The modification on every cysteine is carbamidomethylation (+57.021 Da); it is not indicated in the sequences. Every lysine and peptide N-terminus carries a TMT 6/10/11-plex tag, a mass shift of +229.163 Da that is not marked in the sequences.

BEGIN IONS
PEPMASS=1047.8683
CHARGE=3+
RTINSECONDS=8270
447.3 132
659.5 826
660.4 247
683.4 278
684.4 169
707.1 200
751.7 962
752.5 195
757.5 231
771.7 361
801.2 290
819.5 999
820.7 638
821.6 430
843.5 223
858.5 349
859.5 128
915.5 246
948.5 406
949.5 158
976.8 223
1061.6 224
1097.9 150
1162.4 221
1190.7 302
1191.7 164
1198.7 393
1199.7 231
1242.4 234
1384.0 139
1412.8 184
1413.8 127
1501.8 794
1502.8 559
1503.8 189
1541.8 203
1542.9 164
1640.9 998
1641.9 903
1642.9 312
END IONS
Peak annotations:
447.3 y2 +AK
659.5 y4 +PD
819.5 y5 +C
948.5 y6 +E
1061.6 y7 +L
1190.7 y8 +E
1501.8 y11 +PDV
751.7 y11++
801.2 y12++ +V
757.5 b5
858.5 b6 +T
915.5 b7 +G
1198.7 b10 +PSV
1412.8 b12 +DV
707.1 b12++
1541.8 b13 +E
771.7 b13++
1640.9 b14 +V
976.8 b17++ +PDV
1097.9 b19++ +EL
1162.4 b20++ +E
1242.4 b21++ +C
1384.0 b24++ +PDA
660.4 y4 iso1
820.7 y5 iso1
859.5 b6 iso1
949.5 y6 iso1
1191.7 y8 iso1
1199.7 b10 iso1
1413.8 b12 iso1
1502.8 y11 iso1
1542.9 b13 iso1
1641.9 b14 iso1
Plausible peptides:
1. LEGDLTGPSVDVEVPDVELECPDAK | 0.99
Formula: C130[13C]8H223N29[15N]2O49S
Theoretical neutral mass: 3140.5841 Da
Error: -0.3 ppm
Cleavages seen: 14 of 24
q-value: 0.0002
From protein: Neuroblast differentiation-associated protein AHNAK (AHNAK, Q09666)
Location: 2142-2166
Protein's organism: Homo sapiens
Observed mass: 3140.583 Da
Residues the ladder does not order: L1-L5, P8-V10, D11-V12, P15-V17, P22-D23

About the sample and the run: The sample analysed here came from Homo sapiens. The proteins underwent trypsin digestion. Fragmentation: CID; instrument: Orbitrap Fusion. Expect fragment mass errors of up to 0.5 m/z.